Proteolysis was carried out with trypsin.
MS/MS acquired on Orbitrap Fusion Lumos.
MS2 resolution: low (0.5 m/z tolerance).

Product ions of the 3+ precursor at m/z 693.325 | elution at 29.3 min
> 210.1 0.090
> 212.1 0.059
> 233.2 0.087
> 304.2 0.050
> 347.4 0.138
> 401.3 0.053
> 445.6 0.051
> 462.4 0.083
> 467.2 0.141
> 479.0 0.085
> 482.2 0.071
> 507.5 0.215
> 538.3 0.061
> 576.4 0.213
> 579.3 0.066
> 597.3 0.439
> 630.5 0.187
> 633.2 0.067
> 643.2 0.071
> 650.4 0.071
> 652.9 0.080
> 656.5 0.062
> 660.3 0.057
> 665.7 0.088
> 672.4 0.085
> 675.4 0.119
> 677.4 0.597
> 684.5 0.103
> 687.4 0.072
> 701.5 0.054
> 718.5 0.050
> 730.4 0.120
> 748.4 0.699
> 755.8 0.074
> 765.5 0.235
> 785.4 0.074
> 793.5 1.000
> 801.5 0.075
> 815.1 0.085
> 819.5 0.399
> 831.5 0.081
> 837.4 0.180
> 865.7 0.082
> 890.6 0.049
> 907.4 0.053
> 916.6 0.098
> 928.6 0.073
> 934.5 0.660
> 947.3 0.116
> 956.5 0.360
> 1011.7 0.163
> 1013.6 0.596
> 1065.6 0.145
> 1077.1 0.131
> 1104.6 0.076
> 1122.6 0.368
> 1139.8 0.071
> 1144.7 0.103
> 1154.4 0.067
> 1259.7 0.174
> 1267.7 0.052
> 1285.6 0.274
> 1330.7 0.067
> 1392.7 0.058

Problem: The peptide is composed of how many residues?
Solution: Peptide length = 19 residues.

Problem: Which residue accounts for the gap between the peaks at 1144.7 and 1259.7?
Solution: Taking the difference yields 115.0, in agreement with aspartate (D), residue mass 115.0.

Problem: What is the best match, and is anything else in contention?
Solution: RPLDDPVYGMDAATNDATR
How sure: near certain, 99%

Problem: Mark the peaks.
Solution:
793.5	b(7)+
748.4	y(7)+
934.5	y(9)+
677.4	y(6)+
1013.6	b(9)+
597.3	b(5)+
819.5	y(8)+
1122.6	y(11)+
956.5	b(8)+
1285.6	y(12)+
765.5	a(7)+
507.5	b(9)++
576.4	y(5)+
630.5	b(11)++
1259.7	b(11)+
1065.6	y(10)+
347.4	y(3)+
730.4	y(7)-H2O+
1144.7	b(10)+
479.0	b(8)++
462.4	y(4)+
1104.6	y(11)-H2O+
801.5	y(8)-H2O+
928.6	a(8)+
687.4	prec-H2O+++
643.2	y(12)++
1330.7	b(12)+
579.3	b(5)-H2O+
660.3	y(6)-NH3+
701.5	b(13)++
1267.7	y(12)-H2O+

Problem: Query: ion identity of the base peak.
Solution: The ion at m/z 793.5 is b(7)+, corresponding to the first 7 residues (RPLDDPV), charge 1+.

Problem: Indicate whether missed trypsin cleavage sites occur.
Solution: No, none.

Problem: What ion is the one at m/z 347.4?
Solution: The ion observed at m/z 347.4 is y(3)+. It represents the last 3 residues (ATR), charge 1+.